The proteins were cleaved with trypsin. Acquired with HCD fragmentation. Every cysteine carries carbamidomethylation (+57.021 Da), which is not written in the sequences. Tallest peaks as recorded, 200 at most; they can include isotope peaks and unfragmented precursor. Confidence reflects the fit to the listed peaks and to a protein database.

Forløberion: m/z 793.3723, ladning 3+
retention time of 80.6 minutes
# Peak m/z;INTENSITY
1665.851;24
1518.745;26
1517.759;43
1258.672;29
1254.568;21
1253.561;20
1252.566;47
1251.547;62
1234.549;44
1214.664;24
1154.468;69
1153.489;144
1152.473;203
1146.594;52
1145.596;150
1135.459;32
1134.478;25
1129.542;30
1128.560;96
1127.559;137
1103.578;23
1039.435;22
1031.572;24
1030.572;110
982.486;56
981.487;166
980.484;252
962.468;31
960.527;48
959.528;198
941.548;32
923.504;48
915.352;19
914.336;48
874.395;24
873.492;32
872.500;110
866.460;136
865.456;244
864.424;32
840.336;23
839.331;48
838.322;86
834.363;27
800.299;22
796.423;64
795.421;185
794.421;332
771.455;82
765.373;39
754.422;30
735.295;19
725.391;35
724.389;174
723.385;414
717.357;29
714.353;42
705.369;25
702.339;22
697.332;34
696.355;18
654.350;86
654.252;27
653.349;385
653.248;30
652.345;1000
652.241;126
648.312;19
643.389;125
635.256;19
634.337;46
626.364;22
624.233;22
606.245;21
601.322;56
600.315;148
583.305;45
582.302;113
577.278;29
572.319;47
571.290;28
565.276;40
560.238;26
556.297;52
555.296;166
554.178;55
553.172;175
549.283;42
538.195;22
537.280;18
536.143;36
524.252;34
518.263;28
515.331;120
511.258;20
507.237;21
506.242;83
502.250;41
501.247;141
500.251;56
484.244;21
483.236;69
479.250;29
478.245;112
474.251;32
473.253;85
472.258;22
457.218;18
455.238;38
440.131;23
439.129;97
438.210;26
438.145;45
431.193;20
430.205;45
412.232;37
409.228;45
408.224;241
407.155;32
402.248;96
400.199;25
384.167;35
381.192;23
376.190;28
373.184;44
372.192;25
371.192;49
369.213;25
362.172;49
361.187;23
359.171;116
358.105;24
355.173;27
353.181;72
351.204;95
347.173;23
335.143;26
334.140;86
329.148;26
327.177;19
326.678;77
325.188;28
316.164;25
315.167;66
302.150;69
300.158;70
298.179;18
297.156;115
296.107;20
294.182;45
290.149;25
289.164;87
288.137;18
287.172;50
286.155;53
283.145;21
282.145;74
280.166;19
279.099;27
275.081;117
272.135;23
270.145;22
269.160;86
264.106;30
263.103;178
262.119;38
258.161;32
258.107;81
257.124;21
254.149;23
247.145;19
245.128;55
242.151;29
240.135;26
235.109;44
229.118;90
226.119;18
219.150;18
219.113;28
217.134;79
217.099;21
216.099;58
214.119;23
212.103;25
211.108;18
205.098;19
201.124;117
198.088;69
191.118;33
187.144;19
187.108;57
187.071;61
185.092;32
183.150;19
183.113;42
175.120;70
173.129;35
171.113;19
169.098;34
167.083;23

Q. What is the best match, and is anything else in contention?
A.
1. AGSVWVNCYDVFDAAAPFGGFK [99%]

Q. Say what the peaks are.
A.
| m/z | ion |
|---|---|
| 294.182 | y2 |
| 351.204 | y3 |
| 408.224 | y4 |
| 555.296 | y5 |
| 652.345 | y6 |
| 326.678 | y6^2 |
| 723.385 | y7 |
| 865.456 | y9 |
| 980.484 | y10 |
| 1127.559 | y11 |
| 216.099 | b3 |
| 315.167 | b4 |
| 501.247 | b5 |
| 600.315 | b6 |
| 714.353 | b7 |
| 874.395 | b8 |
| 1152.473 | b10 |
| 1251.547 | b11 |
| 962.468 | y10-H2O |
| 198.088 | b3-H2O |
| 297.156 | b4-H2O |
| 483.236 | b5-H2O |
| 582.302 | b6-H2O |
| 696.355 | b7-H2O |
| 697.332 | b7-NH3 |
| 1134.478 | b10-H2O |
| 1135.459 | b10-NH3 |
| 287.172 | a4 |
| 473.253 | a5 |
| 572.319 | a6 |
| 169.098 | int(AP) |
| 187.071 | int(DA) |
| 187.108 | int(SV) |
| 205.098 | int(FG) |
| 214.119 | int(VN) |
| 217.134 | int(PF-CO) |
| 219.150 | int(VF-CO) |
| 235.109 | int(FD-CO) |
| 240.135 | int(AAP) |
| 245.128 | int(PF) |
| 247.145 | int(VF) |
| 258.107 | int(DAA) |
| 258.161 | int(VW-CO) |
| 262.119 | int(FGG) |
| 263.103 | int(FD) |
| 275.081 | int(NC) |
| 279.099 | int(YD) |
| 286.155 | int(VW) |
| 302.150 | int(PFG) |
| 316.164 | int(APF) |
| 329.148 | int(DAAA) |
| 334.140 | int(FDA) |
| 359.171 | int(PFGG) |
| 362.172 | int(DVF) |
| 400.199 | int(WVN) |
| 438.145 | int(NCY) |
| 439.129 | int(CYD) |
| 472.258 | int(SVWV) |
| 506.242 | int(PFGGF) |
| 538.195 | int(CYDV) |
| 553.172 | int(NCYD) |
| 217.099 | b3 M+1 |
| 264.106 | int(FD) M+1 |
| 327.177 | y6^2 M+1 |
| 335.143 | int(FDA) M+1 |
| 409.228 | y4 M+1 |
| 440.131 | int(CYD) M+1 |
| 474.251 | a5 M+1 |
| 484.244 | b5-H2O M+1 |
| 502.250 | b5 M+1 |
| 554.178 | int(NCYD) M+1 |
| 556.297 | y5 M+1 |
| 583.305 | b6-H2O M+1 |
| 601.322 | b6 M+1 |
| 653.349 | y6 M+1 |
| 654.350 | y6 M+2 |
| 724.389 | y7 M+1 |
| 725.391 | y7 M+2 |
| 866.460 | y9 M+1 |
| 981.487 | y10 M+1 |
| 982.486 | y10 M+2 |
| 1128.560 | y11 M+1 |

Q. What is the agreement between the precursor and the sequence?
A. That is an error of +4.8 ppm, since the calculated m/z is 793.3685.

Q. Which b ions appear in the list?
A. b3, b4, b5, b6, b7, b8, b10 and b11.